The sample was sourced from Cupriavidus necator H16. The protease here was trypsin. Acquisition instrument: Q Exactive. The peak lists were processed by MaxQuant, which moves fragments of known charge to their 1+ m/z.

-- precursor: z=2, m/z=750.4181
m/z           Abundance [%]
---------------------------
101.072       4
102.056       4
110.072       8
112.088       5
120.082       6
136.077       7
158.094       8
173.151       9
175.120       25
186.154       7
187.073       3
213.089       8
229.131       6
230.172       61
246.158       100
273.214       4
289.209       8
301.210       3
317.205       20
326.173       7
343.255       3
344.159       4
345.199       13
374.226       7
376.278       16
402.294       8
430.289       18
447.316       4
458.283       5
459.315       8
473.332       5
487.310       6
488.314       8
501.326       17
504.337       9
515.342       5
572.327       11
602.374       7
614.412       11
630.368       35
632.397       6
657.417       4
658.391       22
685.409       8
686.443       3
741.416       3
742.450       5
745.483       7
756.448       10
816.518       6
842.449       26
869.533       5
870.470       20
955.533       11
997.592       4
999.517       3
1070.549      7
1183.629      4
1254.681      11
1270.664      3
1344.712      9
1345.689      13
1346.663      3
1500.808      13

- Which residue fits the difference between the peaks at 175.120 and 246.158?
  The spacing of 71.038 matches alanine (A), whose residue mass is 71.037.

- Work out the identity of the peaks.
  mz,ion
246.158,y2
230.172,cleaved tag
630.368,b4
842.449,b6
175.120,y1
658.391,y6
317.205,b1
870.470,y8
430.289,b2
501.326,b3
1254.681,b10
955.533,b7
289.209,a1
402.294,a2
158.094,y1-NH3
213.089,internal PD
602.374,a4
1070.549,y10
326.173,internal PDL
229.131,y2-NH3
112.088,R-NH3 immonium
473.332,a3
1183.629,y11
102.056,E immonium
344.159,y3-NH3
741.416,precursor-H2O++
999.517,y9
187.073,internal AD

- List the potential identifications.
  (+229.16)-SLAEPDLLADAR
Probability: 0.99